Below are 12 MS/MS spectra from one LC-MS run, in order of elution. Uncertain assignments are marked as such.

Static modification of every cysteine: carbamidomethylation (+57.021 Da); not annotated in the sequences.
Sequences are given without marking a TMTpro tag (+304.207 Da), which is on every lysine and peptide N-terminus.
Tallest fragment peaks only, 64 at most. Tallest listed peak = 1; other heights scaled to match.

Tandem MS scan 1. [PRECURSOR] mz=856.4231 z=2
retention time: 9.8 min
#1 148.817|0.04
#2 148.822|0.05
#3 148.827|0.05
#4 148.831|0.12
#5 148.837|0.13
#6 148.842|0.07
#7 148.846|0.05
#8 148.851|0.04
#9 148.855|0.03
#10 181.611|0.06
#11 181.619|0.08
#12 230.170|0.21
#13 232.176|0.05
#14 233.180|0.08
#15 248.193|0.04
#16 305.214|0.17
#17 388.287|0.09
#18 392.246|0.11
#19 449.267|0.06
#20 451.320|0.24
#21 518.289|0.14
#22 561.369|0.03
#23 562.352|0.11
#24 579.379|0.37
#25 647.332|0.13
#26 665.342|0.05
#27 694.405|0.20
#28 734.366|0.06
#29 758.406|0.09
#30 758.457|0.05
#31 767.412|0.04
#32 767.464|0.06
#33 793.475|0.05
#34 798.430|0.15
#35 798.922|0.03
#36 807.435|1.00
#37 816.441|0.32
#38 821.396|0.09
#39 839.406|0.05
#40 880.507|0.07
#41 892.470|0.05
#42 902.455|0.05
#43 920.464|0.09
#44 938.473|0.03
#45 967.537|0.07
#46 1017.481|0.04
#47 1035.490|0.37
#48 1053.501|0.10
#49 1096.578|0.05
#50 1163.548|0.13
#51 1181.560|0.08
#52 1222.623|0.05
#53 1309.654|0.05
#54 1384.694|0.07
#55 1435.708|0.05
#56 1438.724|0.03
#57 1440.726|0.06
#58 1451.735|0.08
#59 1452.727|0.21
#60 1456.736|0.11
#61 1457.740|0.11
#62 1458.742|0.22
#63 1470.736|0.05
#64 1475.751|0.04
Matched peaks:
parent-H3PO4++ 807.435
y2 579.379
b8-H3PO4 1035.490
y1 451.320
y3 694.405
cleaved tag 305.214
b3-H3PO4 518.289
b9-H3PO4 1163.548
b4-H3PO4 647.332
b1 392.246
y2-NH3 562.352
b7-H3PO4 920.464
b6-H3PO4 821.396
y6 967.537
y5 880.507
b2 449.267
b5-H3PO4 734.366
y7 1096.578
y4 793.475
y9-H3PO4 1222.623
y2-H2O 561.369
ID: SGS[Phospho]ESSVDQK
Certainty: 98%
Alternative assignments: -
Calculated monoisotopic mass: 1710.8323 Da | Species: Homo sapiens | Order taken from the database: none

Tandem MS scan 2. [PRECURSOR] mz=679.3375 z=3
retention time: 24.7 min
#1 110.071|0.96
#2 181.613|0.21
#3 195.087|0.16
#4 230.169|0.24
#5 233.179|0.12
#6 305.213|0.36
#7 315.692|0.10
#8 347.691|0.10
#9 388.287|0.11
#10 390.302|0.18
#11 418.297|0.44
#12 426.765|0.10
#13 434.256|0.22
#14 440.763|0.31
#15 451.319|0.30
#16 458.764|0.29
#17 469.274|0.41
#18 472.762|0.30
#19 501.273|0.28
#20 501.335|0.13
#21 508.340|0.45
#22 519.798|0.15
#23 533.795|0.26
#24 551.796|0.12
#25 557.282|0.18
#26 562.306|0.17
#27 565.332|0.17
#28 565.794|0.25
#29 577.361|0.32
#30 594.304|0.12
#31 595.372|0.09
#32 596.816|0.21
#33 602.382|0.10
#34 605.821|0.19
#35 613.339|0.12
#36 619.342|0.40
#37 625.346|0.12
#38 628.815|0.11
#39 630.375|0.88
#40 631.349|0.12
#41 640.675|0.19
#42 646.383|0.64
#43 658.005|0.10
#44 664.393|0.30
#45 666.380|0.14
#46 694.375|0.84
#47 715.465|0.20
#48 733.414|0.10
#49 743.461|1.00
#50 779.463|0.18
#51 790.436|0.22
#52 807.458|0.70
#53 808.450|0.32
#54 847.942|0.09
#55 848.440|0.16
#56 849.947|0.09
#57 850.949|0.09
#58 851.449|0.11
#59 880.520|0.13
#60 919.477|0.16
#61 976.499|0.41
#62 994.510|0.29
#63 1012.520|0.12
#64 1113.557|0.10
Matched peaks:
b4-CH4SO 743.461
imm. H 110.071
b3-CH4SO 630.375
b3 694.375
b4 807.458
y2 508.340
b1 418.297
cleaved tag 305.213
y3-H2O 577.361
y6-H3PO4 808.450
y4-H2O 664.393
b5++ 472.762
y1 451.319
y8-H3PO4 994.510
b6++ 501.273
b7++ 565.794
a4 779.463
a1 390.302
b2 565.332
a3 666.380
b2-CH4SO 501.335
b5-CH4SO 880.520
b8++ 594.304
b9-H3PO4++ 628.815
parent-CH4SO+++ 658.005
y3 595.372
ID: LM[Oxidation]ELHGEGS[Phospho]SSGK
Certainty: 55%
Alternative assignments: LM[Oxidation]ELHGEGSS[Phospho]SGK (35%); LM[Oxidation]ELHGEGSSS[Phospho]GK (10%)
Positional isomers that this scan does not fully resolve.
Species: Homo sapiens

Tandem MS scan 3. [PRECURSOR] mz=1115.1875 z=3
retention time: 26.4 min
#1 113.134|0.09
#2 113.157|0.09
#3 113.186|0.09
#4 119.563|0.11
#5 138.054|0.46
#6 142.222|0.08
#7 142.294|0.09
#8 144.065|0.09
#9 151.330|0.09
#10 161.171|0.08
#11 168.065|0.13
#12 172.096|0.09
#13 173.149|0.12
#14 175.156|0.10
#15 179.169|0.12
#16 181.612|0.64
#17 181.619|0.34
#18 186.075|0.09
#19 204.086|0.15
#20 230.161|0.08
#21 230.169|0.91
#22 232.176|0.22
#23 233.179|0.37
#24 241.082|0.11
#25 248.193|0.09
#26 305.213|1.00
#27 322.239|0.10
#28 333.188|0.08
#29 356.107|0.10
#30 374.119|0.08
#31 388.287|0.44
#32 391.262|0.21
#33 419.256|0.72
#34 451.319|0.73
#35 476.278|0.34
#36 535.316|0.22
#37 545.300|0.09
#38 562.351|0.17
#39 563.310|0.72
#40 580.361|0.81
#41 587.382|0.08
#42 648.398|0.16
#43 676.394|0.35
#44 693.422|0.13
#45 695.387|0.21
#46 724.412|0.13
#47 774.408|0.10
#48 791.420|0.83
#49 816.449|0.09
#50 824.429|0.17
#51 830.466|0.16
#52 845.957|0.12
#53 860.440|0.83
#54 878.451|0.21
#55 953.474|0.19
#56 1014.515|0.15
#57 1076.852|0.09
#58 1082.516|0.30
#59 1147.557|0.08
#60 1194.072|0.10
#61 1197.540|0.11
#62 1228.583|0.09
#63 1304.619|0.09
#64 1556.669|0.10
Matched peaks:
cleaved tag 305.213
b5 791.420
b6-H3PO4 860.440
y2 580.361
y1 451.319
b1 419.256
b3 563.310
b4 676.394
b2 476.278
y6 1082.516
a3 535.316
y3 695.387
a1 391.262
y5 953.474
y4 824.429
y2-H2O 562.351
a4 648.398
int PGKQD 830.466
b8-H3PO4 1014.515
y7 1197.540
y10 1556.669
int EED-H2O 356.107
b3-H2O 545.300
int EED 374.119
int PGK 587.382
ID: NGSLDS[Phospho]PGKQDTEEDEEEDEK
Certainty: 55%
Alternative assignments: NGSLDSPGKQDT[Phospho]EEDEEEDEK (45%)
Positional isomers that this scan does not fully resolve.
Species: Homo sapiens

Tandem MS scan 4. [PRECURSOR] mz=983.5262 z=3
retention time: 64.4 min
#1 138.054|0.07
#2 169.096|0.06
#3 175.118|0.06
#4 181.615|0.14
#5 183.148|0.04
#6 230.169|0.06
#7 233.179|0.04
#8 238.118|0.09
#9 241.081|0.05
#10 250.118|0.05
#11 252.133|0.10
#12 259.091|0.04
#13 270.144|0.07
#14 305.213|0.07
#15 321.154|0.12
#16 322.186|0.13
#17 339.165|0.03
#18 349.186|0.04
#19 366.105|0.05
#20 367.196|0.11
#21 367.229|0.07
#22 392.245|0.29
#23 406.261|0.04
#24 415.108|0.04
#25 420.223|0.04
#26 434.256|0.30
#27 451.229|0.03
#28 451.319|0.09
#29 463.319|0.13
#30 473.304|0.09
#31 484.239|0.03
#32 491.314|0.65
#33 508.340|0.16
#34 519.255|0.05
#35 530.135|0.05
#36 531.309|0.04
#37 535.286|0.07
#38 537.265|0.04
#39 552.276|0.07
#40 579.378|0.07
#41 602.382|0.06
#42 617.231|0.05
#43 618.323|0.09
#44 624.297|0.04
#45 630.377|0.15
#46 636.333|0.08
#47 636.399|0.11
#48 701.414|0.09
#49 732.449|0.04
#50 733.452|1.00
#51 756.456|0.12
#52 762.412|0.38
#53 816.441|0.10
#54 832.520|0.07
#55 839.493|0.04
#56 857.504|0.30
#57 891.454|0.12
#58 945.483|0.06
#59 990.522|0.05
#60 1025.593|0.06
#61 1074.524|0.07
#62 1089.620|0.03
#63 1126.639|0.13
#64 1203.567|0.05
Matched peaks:
y5 733.452
b2 491.314
b6 857.504
b1 392.245
y2 508.340
a2 463.319
b9 1126.639
b5 756.456
int PPAT 367.196
y4 636.399
int PAT-H2O 252.133
b2-H2O 473.304
y1 451.319
cleaved tag 305.213
y5++ 367.229
y3 579.378
y6 832.520
int PPATPA 535.286
int PAT 270.144
b8 1025.593
int PA 169.096
int PTS[Phospho] 366.105
b6-H2O 839.493
int PATVD 484.239
y9 1089.620
ID: SVPPATPATPTS[Phospho]PATVDAAVPGAGK
Certainty: 75%
Alternative assignments: SVPPATPATPTSPAT[Phospho]VDAAVPGAGK (10%); SVPPATPATPT[Phospho]SPATVDAAVPGAGK (10%)
Positional isomers that this scan does not fully resolve.
Species: Homo sapiens

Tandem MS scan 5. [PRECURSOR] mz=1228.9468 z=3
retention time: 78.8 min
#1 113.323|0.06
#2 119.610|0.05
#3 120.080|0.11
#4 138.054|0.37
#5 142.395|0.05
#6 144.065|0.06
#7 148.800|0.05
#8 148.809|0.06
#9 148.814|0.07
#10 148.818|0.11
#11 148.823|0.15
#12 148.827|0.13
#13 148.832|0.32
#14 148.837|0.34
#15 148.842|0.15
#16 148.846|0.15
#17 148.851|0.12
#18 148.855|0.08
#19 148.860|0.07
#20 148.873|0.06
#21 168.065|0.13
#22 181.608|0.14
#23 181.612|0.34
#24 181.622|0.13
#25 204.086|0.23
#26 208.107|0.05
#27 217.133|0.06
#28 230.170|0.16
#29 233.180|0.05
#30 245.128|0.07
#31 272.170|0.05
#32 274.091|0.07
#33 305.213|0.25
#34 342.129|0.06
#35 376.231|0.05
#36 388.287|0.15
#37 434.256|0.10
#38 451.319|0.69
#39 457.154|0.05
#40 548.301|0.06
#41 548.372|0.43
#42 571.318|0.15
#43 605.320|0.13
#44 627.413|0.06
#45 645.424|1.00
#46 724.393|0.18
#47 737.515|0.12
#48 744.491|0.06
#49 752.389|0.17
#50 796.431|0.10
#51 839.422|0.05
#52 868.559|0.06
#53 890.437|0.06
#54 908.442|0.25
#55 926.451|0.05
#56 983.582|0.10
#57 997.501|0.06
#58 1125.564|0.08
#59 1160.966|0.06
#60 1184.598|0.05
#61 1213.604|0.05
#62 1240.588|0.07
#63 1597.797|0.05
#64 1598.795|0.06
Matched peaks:
y3 645.424
y1 451.319
y2 548.372
cleaved tag 305.213
b6-H3PO4 908.442
a4 724.393
b4 752.389
b3 605.320
imm. F 120.080
int PPQIKD 983.582
b1 434.256
b2 548.301
y3-H2O 627.413
int DEP 342.129
int PPQIK 868.559
y4 744.491
b5 839.422
int PEDD 457.154
ID: ENGFSS[Phospho]PPQIKDEPEDDGYFVPPK
Certainty: 45%
Alternative assignments: ENGFSSPPQIKDEPEDDGY[Phospho]FVPPK (40%)
Positional isomers that this scan does not fully resolve.
Species: Homo sapiens

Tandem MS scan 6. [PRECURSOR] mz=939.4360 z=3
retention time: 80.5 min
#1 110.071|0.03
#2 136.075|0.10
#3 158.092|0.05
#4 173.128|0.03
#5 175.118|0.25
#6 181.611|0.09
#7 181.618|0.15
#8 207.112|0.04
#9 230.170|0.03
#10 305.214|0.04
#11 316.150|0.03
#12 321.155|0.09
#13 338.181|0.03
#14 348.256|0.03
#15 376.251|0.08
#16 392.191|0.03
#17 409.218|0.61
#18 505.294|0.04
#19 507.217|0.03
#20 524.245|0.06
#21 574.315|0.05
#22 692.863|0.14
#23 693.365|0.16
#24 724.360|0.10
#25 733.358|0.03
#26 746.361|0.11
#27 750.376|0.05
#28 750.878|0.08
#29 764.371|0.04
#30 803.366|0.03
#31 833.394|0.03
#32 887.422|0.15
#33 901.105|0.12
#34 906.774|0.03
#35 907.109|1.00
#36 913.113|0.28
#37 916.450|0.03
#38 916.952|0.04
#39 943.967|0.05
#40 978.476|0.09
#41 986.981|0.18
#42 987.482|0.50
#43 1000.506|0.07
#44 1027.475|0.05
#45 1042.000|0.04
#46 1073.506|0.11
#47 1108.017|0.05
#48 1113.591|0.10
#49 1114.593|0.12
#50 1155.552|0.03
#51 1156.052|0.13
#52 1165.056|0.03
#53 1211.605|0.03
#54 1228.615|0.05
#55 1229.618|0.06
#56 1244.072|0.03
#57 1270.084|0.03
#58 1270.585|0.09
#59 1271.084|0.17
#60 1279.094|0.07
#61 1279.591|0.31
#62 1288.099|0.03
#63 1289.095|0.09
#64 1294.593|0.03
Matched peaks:
y3 409.218
y1 175.118
y17++ 986.981
y11++ iso1 693.365
y7 887.422
y11++ 692.863
y9 iso1 1114.593
b5-H3PO4 746.361
y6 724.360
imm. Y 136.075
y9 1113.591
y2-NH3 321.155
y17-NH3++ 978.476
b1 376.251
y12++ iso1 750.878
y8 1000.506
y4 524.245
y10 iso1 1229.618
y1-NH3 158.092
y12++ 750.376
y10 1228.615
b3-H3PO4 574.315
cleaved tag 305.214
b2 505.294
b15-H3PO4++ iso1 916.952
b13-H3PO4++ 803.366
y3-NH3 392.191
b6-H3PO4 833.394
a1 348.256
int DSL 316.150
parent-H3PO4+++ 906.774
b15-H3PO4++ 916.450
b19-H3PO4++ 1155.552
y4-NH3 507.217
y2 338.181
ID: AES[Phospho]GDSLGSEDRDLLYSIDAYR
Certainty: 90%
Alternative assignments: AESGDS[Phospho]LGSEDRDLLYSIDAYR (5%)
Positional isomers that this scan does not fully resolve.
Calculated monoisotopic mass: 2815.2874 Da | Species: Homo sapiens | Order taken from the database: S3-D5, S6-E10, S17-I18

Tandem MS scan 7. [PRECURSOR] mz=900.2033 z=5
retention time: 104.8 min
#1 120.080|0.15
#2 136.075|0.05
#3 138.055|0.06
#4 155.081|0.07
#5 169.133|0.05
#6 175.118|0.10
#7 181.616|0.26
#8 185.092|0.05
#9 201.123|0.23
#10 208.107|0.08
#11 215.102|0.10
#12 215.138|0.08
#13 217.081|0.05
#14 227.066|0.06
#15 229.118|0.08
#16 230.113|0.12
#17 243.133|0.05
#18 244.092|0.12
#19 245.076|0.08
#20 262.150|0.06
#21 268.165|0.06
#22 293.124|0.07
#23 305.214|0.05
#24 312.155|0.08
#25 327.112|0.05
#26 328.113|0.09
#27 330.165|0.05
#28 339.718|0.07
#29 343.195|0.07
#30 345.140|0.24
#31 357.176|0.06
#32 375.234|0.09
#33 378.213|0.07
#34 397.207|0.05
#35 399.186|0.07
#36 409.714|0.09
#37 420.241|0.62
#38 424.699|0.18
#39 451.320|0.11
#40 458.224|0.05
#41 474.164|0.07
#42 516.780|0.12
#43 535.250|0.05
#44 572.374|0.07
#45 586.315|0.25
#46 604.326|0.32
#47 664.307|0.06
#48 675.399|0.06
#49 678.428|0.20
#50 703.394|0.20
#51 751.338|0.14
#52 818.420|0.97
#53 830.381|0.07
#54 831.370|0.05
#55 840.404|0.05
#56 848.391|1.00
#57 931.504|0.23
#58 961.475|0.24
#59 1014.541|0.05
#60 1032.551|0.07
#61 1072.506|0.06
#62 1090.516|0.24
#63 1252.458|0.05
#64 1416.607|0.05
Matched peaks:
y7 848.391
b5 818.420
b1 420.241
b3 604.326
b3-H2O 586.315
y9 1090.516
int TQD 345.140
y8 961.475
int LS 201.123
b6 931.504
b4 703.394
y7++ 424.699
imm. F 120.080
y6 751.338
int QD 244.092
int TQ 230.113
int VD 215.102
y1 175.118
y3 375.234
int DI 229.118
int DIT-H2O 312.155
int IT 215.138
int DE 245.076
int PSCE 474.164
int ITQ 343.195
int PSVD 399.186
y7-H2O 830.381
b7 1032.551
int PG 155.081
int QDL 357.176
y5 664.307
int PGL 268.165
a4 675.399
y9-H2O 1072.506
y2 262.150
int DE-H2O 227.066
b7-H2O 1014.541
cleaved tag 305.214
int PGLE 397.207
y7-NH3 831.370
int DIT 330.165
int LE 243.133
int ES 217.081
int PS 185.092
int DITQ 458.224
ID: DPSVDITQDLVDESEEERFDDM[Oxidation]SS[Phospho]PGLELPSCELSR
Certainty: 50%
Alternative assignments: DPSVDITQDLVDESEEERFDDM[Oxidation]S[Phospho]SPGLELPSCELSR (20%); DPSVDITQDLVDES[Phospho]EEERFDDM[Oxidation]SSPGLELPSCELSR (15%)
Positional isomers that this scan does not fully resolve.
Species: Homo sapiens

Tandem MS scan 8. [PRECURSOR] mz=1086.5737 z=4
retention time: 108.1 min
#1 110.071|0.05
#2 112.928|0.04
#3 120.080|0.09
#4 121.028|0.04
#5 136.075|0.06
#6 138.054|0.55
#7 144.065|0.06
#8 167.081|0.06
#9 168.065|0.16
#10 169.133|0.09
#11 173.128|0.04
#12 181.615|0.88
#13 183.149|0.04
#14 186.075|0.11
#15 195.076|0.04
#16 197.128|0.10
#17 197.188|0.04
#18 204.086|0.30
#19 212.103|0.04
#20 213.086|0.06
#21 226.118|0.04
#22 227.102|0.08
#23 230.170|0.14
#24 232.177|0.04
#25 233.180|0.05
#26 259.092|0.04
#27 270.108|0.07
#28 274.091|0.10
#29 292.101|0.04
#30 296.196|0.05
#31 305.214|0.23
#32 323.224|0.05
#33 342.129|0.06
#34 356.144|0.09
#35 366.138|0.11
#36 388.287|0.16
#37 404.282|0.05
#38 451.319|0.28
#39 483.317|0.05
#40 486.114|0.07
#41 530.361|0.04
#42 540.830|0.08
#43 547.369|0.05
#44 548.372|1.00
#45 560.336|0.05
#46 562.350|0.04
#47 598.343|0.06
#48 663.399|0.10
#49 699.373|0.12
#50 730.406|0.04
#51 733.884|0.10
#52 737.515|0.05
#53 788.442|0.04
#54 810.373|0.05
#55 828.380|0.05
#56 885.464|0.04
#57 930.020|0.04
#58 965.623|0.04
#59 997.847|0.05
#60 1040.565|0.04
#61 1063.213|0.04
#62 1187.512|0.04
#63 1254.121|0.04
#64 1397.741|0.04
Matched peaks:
y2 548.372
y1 451.319
cleaved tag 305.214
b7++ 699.373
y3 663.399
b8-H3PO4++ 733.884
imm. F 120.080
int PEE 356.144
b4++ 540.830
b5++ 598.343
b3++ 483.317
b1 737.515
int PVV 296.196
int EEKP 788.442
b7 1397.741
y2-H2O 530.361
b3 965.623
ID: KLDDDSDS[Phospho]PSFFEEKPEEPVVLALDPK
Certainty: 90%
Alternative assignments: -
Calculated monoisotopic mass: 4342.2656 Da | Species: Homo sapiens | Order taken from the database: L2-D3, S6-D7, S8-L24

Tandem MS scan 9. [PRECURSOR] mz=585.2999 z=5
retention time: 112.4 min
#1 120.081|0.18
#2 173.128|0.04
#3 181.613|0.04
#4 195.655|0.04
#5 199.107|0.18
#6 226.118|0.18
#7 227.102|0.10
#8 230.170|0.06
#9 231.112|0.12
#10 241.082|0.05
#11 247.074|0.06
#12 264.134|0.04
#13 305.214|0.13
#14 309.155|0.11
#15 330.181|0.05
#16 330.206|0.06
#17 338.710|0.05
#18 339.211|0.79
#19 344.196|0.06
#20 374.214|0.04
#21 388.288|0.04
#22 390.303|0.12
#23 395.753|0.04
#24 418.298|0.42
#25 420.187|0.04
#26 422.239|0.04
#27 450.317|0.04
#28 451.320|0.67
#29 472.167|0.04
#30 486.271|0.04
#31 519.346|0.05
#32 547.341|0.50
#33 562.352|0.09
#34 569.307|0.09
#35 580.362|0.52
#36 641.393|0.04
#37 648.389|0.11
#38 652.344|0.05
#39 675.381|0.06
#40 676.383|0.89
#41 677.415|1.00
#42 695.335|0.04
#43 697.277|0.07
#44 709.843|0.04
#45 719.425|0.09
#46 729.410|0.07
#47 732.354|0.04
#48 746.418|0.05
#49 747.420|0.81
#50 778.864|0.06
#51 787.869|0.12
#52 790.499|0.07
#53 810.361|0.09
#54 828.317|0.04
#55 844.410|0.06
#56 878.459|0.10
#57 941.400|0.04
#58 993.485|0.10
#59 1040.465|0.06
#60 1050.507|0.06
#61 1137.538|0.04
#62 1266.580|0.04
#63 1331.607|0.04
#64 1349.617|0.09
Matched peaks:
y3 677.415
b3 676.383
b4 747.420
y3++ 339.211
y1 451.320
y2 580.362
b2 547.341
b1 418.298
int PE-CO 199.107
imm. F 120.081
int PQ 226.118
cleaved tag 305.214
a1 390.303
a3 648.389
int PE 227.102
b6 993.485
b5 878.459
a4 719.425
b10-H3PO4 1349.617
y2-H2O 562.352
b4-H2O 729.410
y4 790.499
y3-H2O++ 330.206
int MD 247.074
b7 1050.507
a2 519.346
b8 1137.538
y4++ 395.753
b9 1266.580
int PQLF 486.271
ID: IEEAMDGSET[Phospho]PQLFTVLPEK
Certainty: 95%
Alternative assignments: -
Calculated monoisotopic mass: 2921.4630 Da | Species: Homo sapiens | Order taken from the database: T10-V16

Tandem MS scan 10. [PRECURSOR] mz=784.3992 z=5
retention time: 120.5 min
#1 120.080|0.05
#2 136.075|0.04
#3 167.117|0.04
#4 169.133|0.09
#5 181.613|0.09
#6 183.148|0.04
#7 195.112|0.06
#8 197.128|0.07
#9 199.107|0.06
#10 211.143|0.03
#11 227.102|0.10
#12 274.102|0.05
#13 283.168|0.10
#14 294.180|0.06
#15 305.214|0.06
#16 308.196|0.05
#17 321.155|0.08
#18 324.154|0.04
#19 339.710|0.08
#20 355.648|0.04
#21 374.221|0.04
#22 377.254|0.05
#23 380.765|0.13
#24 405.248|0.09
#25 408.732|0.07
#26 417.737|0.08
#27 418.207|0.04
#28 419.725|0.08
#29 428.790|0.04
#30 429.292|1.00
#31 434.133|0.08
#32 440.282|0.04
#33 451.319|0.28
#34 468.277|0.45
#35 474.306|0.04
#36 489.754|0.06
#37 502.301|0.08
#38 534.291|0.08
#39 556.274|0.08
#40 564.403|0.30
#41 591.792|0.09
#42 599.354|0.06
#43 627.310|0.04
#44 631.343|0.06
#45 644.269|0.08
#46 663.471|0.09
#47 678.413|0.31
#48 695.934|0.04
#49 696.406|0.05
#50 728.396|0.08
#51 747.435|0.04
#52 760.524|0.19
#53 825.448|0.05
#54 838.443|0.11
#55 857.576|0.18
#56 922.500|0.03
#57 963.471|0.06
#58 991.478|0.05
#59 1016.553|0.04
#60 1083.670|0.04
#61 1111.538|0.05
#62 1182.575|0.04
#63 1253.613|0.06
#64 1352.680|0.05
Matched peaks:
y5++ 429.292
b1 468.277
b3 678.413
y2 564.403
y1 451.319
y4 760.524
y5 857.576
y4++ 380.765
b4 838.443
int PE 227.102
int PV-CO 169.133
int PPPL 405.248
y3 663.471
int PLCSAD 644.269
int CSAD 434.133
int PPLPE 534.291
int PPPPL 502.301
int PV 197.128
b9 1253.613
int PPPPPL 599.354
int PP 195.112
int PE-CO 199.107
int PPV 294.180
int PPPLPE 631.343
cleaved tag 305.214
b7 1111.538
int PPL 308.196
int SAD 274.102
b10 1352.680
a1 440.282
y10++ 695.934
int PL-CO 183.148
b8 1182.575
y7 1083.670
int PP-CO 167.117
int PEP 324.154
imm. Y 136.075
int PL 211.143
ID: YPLCSADAAVSTT[Phospho]PPGS[Phospho]PPPPPPLPEPPVLK
Certainty: 45%
Alternative assignments: YPLCSADAAVS[Phospho]TTPPGS[Phospho]PPPPPPLPEPPVLK (15%); YPLCSADAAVST[Phospho]TPPGS[Phospho]PPPPPPLPEPPVLK (10%); YPLCSADAAVS[Phospho]TT[Phospho]PPGSPPPPPPLPEPPVLK (10%); anything else (20%)
Positional isomers that this scan does not fully resolve.

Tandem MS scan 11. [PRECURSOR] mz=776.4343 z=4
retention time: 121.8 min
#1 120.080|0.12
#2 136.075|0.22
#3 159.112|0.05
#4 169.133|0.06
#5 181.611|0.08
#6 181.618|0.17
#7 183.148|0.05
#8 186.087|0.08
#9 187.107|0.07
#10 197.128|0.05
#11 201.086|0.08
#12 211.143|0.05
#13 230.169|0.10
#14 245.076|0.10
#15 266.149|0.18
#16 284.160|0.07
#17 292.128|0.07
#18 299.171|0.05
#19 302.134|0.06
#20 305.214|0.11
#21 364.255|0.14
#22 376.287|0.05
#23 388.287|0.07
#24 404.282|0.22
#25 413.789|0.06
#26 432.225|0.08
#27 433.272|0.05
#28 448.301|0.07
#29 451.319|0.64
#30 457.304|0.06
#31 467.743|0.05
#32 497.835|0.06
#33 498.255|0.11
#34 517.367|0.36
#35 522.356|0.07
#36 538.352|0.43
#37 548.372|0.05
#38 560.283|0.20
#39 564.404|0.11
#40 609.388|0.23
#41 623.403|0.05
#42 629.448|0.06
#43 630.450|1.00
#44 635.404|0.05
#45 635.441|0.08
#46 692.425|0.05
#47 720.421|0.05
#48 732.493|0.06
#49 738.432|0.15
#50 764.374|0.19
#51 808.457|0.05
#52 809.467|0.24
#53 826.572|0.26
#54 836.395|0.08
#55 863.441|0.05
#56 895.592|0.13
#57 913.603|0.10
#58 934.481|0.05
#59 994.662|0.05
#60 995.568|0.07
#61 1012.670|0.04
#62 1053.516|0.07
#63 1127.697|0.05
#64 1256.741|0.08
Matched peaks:
b3 630.450
y1 451.319
y2 538.352
b2 517.367
b5 826.572
y5 809.467
y3 609.388
imm. Y 136.075
b1 404.282
int PVS-H2O 266.149
y4 738.432
b6-H2O 895.592
cleaved tag 305.214
int PVSVD 498.255
b6 913.603
int DE 245.076
b9 1256.741
int GQ 186.087
int AE 201.086
int PVS 284.160
int VS 187.107
int YQ 292.128
y7 995.568
int SVD 302.134
int PV-CO 169.133
int PV 197.128
a1 376.287
int GQL 299.171
int VS-CO 159.112
int LP-CO 183.148
b8 1127.697
b7-H2O 994.662
y4-H2O 720.421
int LP 211.143
b7 1012.670
ID: VILPVSVDEYQVGQLYSVAEASK
Certainty: 99%
Alternative assignments: -
Calculated monoisotopic mass: 3101.7146 Da | Species: Homo sapiens | Order taken from the database: P4-V5, Y10-Y16, S17-V18

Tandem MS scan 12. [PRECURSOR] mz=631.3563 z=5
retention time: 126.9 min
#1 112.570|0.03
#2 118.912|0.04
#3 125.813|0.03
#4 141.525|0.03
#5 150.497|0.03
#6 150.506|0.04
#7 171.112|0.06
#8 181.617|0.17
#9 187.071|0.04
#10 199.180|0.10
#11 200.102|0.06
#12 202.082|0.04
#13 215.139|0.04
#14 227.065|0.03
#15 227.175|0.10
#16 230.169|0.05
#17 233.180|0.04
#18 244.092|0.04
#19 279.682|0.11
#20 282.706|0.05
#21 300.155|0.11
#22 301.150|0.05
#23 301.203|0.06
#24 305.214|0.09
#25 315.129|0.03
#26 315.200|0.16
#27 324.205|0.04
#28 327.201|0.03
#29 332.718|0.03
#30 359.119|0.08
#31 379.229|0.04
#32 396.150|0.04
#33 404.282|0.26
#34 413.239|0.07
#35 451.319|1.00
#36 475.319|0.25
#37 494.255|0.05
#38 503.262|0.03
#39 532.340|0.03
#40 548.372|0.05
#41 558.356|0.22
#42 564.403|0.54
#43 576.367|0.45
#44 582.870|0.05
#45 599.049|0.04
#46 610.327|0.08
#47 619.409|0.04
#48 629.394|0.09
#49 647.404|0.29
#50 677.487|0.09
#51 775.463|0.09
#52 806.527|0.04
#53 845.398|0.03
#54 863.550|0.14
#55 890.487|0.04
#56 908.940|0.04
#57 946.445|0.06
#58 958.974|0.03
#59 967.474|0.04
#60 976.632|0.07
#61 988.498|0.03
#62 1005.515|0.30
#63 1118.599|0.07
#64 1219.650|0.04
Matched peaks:
y1 451.319
y2 564.403
b3 576.367
b7 1005.515
b4 647.404
b1 404.282
b2 475.319
b3-H2O 558.356
y5 863.550
int IGE 300.155
int LI-CO 199.180
int LI 227.175
cleaved tag 305.214
y3 677.487
b4-H2O 629.394
b5 775.463
int QDD 359.119
y6 976.632
b8 1118.599
int IIGE 413.239
int AQ 200.102
int IG 171.112
int TAQ 301.150
y2++ 282.706
a3 548.372
a4 619.409
int GE 187.071
b6 890.487
int SN 202.082
int QD 244.092
int IT 215.139
y4 806.527
b9 1219.650
int NVL 327.201
b7-NH3 988.498
int AQD 315.129
ID: VATAQDDITGDGTTSNVLIIGELLK
Certainty: 99%
Alternative assignments: -
Calculated monoisotopic mass: 3151.7473 Da | Species: Homo sapiens | Order taken from the database: G10-I19

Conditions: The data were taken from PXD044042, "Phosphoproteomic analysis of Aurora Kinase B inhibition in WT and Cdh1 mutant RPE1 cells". The sample comes from Homo sapiens. Sample conditions: strain: RPE1; material: cells; tmt mix: wild type and Cdh1 mutant, barasertib and untreated. The digesting enzyme was trypsin. Instrument and fragmentation method: Orbitrap Eclipse, HCD.